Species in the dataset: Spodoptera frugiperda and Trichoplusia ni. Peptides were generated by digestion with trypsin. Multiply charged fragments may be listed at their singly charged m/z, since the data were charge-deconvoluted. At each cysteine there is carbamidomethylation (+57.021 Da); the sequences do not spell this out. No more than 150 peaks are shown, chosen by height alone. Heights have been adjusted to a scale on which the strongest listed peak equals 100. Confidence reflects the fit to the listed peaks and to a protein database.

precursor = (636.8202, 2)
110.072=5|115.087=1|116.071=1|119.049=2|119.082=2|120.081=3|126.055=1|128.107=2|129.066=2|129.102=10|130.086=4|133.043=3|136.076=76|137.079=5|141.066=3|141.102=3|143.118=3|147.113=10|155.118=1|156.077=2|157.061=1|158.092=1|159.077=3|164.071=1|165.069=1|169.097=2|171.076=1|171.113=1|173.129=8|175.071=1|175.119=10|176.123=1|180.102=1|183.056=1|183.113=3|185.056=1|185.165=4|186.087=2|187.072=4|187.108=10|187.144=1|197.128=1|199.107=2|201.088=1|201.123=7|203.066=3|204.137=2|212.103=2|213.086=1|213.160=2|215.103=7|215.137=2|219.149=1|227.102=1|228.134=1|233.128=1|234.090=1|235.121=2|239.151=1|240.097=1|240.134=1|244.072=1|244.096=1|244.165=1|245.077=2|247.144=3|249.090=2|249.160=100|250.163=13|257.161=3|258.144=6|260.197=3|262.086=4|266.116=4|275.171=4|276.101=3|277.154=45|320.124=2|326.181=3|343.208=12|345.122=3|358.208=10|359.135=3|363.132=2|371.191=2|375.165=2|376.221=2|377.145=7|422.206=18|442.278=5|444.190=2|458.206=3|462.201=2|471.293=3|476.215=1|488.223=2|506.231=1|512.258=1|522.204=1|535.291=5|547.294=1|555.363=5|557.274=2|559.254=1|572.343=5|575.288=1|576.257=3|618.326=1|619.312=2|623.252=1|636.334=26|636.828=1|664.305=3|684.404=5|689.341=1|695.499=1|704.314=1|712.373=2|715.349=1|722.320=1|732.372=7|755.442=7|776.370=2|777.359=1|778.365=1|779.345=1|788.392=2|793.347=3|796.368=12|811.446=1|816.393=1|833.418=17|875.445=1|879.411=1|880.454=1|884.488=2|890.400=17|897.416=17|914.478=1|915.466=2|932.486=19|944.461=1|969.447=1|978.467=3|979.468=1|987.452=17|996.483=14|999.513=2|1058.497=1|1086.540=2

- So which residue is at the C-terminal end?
  K = lysine.

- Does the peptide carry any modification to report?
  Yes, as follows: oxidation on M8.

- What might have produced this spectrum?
  #1 YIVTCTIM[+15.9949]QK (almost certain)

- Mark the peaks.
  129.102 [y1-H2O] | 130.086 [y1-NH3] | 133.043 [imm(C(cam))] | 136.076 [imm(Y)] | 137.079 [imm(Y) iso1] | 147.113 [y1] | 173.129 [internal-VT-CO] | 183.113 [internal-VT-H2O] | 185.165 [internal-IV-CO] | 187.144 [internal-TI-CO] | 197.128 [internal-TI-H2O] | 201.123 [internal-VT] | 213.160 [internal-IV] | 215.137 [internal-TI] | 234.090 [internal-TC-CO] | 249.160 [a2] | 250.163 [a2 iso1] | 257.161 [y2-H2O] | 258.144 [y2-NH3] | 262.086 [internal-TC] | 275.171 [y2] | 276.101 [internal-M[+15.9949]Q] | 277.154 [b2] | 345.122 [internal-TCT-H2O] | 358.208 [b3-H2O] | 363.132 [internal-TCT] | 376.221 [b3] | 422.206 [y3] | 462.201 [internal-VTCT] | 471.293 [y4-CH4SO] | 476.215 [internal-TCTI] | 522.204 [internal-CTIM[+15.9949]] | 535.291 [y4] | 572.343 [y5-CH4SO] | 618.326 [y5-H2O] | 619.312 [y5-NH3] | 732.372 [y6-CH4SO] | 779.345 [y6-NH3] | 796.368 [y6] | 833.418 [b7-H2O] | 879.411 [y7-H2O] | 897.416 [y7] | 932.486 [y8-CH4SO] | 978.467 [y8-H2O] | 979.468 [y8-H2O iso1] | 996.483 [y8]

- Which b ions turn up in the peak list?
  b2 and b3.